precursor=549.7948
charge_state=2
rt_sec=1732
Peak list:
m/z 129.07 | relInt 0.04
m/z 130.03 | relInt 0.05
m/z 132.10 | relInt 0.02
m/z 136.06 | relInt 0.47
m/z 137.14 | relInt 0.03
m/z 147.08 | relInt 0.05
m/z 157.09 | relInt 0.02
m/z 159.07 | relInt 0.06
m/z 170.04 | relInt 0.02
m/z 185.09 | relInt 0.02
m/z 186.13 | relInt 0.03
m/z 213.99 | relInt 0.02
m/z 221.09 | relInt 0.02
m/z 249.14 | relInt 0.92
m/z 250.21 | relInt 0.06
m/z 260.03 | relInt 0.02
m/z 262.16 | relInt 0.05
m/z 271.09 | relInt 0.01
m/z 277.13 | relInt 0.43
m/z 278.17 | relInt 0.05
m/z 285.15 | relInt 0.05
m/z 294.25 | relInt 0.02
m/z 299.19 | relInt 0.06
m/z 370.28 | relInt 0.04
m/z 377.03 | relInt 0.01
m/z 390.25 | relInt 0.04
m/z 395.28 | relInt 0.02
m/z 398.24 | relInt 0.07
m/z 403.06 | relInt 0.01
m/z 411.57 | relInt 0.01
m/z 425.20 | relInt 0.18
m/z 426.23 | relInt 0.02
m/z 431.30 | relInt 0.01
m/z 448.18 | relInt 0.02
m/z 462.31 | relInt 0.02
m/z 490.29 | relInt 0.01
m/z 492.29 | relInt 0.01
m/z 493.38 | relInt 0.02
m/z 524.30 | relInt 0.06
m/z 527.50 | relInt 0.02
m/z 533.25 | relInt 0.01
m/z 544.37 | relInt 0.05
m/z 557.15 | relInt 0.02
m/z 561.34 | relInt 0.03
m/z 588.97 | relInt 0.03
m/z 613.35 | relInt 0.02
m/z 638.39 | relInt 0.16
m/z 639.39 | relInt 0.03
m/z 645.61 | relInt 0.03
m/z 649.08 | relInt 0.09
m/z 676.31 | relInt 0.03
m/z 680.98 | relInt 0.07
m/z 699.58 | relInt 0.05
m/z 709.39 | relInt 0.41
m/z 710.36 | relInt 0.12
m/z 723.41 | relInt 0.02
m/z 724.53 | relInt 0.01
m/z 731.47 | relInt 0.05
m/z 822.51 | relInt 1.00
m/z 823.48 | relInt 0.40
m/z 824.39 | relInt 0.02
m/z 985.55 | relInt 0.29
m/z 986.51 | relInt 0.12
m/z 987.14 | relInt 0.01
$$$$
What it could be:
- IYLANVYDK, probability 0.99
Molecular formula: C52H79N11O15; Share of listed intensity explained: 79%; Bond coverage: 8 of 8; Protein: ATP-grasp domain-containing protein (Ccel_3257, B8I0Z0); Location: 410-418; Taxon: Ruminiclostridium cellulolyticum; Observed mass: 1097.575 Da; Residues whose order the peaks leave open: none
Annotated peaks: [(129.07, "y1-H2O"), (130.03, "y1-NH3"), (136.06, "Y immonium"), (147.08, "y1"), (249.14, "a2"), (262.16, "y2"), (277.13, "b2"), (390.25, "b3"), (425.20, "y3"), (426.23, "y3 13C"), (493.38, "y8 2+"), (524.30, "y4"), (638.39, "y5"), (639.39, "y5 13C"), (709.39, "y6"), (710.36, "y6 13C"), (822.51, "y7"), (823.48, "y7 13C"), (985.55, "y8"), (986.51, "y8 13C")]

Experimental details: Conditions of this sample: organism: Ruminiclostridium cellulolyticum + Desulfovibrio vulgaris + Methanospirillum hungatei + Methanosaeta concilii; strain: H10 + Hildenborough + JF-1 + GP6; material: cells (quad-culture cell pellet); medium: modified VM medium with 10 g/L cellulose. Digestion of the proteins employed trypsin. Fragment spectra were generated by HCD and measured on LTQ Orbitrap Elite. Fragments were measured at unit resolution, so match them within 0.5 m/z.